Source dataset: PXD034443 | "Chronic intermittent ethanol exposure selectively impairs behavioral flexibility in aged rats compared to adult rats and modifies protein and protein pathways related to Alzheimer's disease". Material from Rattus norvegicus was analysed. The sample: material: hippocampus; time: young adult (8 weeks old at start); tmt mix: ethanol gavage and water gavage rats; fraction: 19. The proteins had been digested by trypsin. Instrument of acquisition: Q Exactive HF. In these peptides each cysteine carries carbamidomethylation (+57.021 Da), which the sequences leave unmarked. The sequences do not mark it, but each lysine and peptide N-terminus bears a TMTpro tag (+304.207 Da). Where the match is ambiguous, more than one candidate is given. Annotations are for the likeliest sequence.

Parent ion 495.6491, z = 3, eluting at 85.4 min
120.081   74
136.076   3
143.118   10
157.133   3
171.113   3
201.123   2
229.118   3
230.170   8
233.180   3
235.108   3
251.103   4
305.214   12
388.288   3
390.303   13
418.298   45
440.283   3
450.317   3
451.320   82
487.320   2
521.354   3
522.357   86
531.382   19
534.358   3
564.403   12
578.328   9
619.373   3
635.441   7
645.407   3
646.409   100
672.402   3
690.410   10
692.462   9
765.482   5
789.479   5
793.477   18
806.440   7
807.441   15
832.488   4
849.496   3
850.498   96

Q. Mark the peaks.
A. 451.320 [y1+ +K], 692.462 [y3+ +LQ], 418.298 [b1+ +L], 531.382 [b2+ +L], 646.409 [b3+ +D], 793.477 [b4+ +F], 390.303 [a1+], 765.482 [a4+], 201.123 [internal LD-CO], 229.118 [internal LD], 120.081 [imm F], 305.214 [whole tag]

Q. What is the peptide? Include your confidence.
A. LLDFLQK
Posterior probability: 0.85
Not ruled out: other 0.15